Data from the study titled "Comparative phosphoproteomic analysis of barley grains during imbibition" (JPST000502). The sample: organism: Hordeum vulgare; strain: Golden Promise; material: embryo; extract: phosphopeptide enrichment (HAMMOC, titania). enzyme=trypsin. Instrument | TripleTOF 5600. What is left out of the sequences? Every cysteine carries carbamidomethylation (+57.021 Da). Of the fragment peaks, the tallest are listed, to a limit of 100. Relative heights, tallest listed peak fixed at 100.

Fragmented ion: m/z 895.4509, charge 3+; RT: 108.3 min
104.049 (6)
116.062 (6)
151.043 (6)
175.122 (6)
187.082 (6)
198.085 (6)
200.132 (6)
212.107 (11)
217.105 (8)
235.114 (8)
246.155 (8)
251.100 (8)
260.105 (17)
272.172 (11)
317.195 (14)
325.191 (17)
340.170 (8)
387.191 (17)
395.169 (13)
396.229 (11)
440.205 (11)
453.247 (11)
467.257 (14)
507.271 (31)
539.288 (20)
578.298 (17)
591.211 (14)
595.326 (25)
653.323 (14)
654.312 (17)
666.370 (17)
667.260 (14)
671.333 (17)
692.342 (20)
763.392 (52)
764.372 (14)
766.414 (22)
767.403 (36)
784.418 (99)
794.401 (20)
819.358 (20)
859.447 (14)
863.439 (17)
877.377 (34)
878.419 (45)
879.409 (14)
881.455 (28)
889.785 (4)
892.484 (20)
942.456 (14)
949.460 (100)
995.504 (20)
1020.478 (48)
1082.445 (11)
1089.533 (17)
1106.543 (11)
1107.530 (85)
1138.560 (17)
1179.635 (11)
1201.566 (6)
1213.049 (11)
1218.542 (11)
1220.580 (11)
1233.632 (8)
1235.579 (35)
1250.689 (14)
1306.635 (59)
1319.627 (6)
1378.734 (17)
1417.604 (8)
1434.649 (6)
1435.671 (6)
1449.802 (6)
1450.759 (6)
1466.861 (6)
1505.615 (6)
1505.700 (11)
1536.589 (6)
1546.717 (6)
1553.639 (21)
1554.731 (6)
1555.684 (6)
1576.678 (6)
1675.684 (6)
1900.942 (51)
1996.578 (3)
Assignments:
| m/z | ion |
|---|---|
| 175.122 | y1 +R |
| 246.155 | y2 +A |
| 317.195 | y3 +A |
| 507.271 | y4 +W(+3.99) |
| 578.298 | y5 +A |
| 692.342 | y6 +N |
| 763.392 | y7 +A |
| 878.419 | y8 +D |
| 949.460 | y9 +A |
| 1020.478 | y10 +A |
| 1107.530 | y11 +S |
| 1235.579 | y12 +Q |
| 1306.635 | y13 +A |
| 1434.649 | y14 +Q |
| 1505.700 | y15 +A |
| 1900.942 | y20 |
| 671.333 | b7 |
| 784.418 | b8 +I |
| 995.504 | b11 +PGG |
| 1179.635 | b13 +LA |
| 1250.689 | b14 +A |
| 1378.734 | b15 +Q |
| 1218.542 | y12-NH3 |
| 942.456 | y20-NH3^2 |
| 212.107 | b3-H2O |
| 325.191 | b4-H2O |
| 539.288 | b6-H2O |
| 653.323 | b7-H2O |
| 654.312 | b7-NH3 |
| 766.414 | b8-H2O |
| 767.403 | b8-NH3 |
| 1233.632 | b14-NH3 |
| 889.785 | precursor-NH3^3 |
| 387.191 | internal-TGLD |
Proposed peptide: ATGLDVNIPGGLAAQAQSAADANAW(+3.99)AAR
Est. probability: 0.90
Mods: oxidation to kynurenine on W25 | Elemental formula: C113H182N36O40 | Calculated mass: 2683.3314 Da | Matched intensity: 62% | Cleavages seen: 18 of 27 | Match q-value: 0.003 | Observed mass: 2683.331 Da | Stretches of unproven order: A1-N7, P9-G11, L12-A13